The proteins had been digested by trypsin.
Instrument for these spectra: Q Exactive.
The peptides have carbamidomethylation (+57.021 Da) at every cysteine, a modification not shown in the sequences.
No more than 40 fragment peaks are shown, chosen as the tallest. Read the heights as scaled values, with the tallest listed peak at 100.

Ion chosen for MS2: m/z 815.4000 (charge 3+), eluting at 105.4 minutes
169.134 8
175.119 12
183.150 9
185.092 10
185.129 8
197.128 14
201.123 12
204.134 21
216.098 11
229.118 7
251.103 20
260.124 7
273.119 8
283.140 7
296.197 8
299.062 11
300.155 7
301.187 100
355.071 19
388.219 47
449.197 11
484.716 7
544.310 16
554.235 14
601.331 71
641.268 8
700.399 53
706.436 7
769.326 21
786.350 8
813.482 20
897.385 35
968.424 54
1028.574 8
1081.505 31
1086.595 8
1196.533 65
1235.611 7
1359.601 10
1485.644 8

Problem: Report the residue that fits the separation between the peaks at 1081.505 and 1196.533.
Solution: Here the gap is 115.028, a match for aspartate (D) with its residue mass of 115.027.

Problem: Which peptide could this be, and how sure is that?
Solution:
* (-17.03)-QGTFHSQQALDYGSQLVGGVSPGK	0.99

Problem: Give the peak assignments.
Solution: [(185.092, "int(SP)"), (185.129, "int(AL)"), (201.123, "int(LD-28)"), (204.134, "y2"), (216.098, "int(SQ)"), (229.118, "int(LD)"), (273.119, "int(GSQ)"), (300.155, "int(ALD)"), (301.187, "y3"), (388.219, "y4"), (449.197, "b8(2+)"), (484.716, "b9(2+)"), (544.310, "y6"), (554.235, "b5"), (601.331, "y7"), (641.268, "b6"), (700.399, "y8"), (769.326, "b7"), (813.482, "y9"), (897.385, "b8"), (968.424, "b9"), (1028.574, "y11"), (1081.505, "b10"), (1196.533, "b11"), (1359.601, "b12"), (1485.644, "b14-18")]

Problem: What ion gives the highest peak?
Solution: That's y3 at m/z 301.187, in other words the last 3 residues (PGK), charge 1+.

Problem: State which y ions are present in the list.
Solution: y2, y3, y4, y6, y7, y8, y9 and y11.

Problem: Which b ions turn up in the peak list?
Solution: b5, b6, b7, b8, b9, b10, b11 and b12.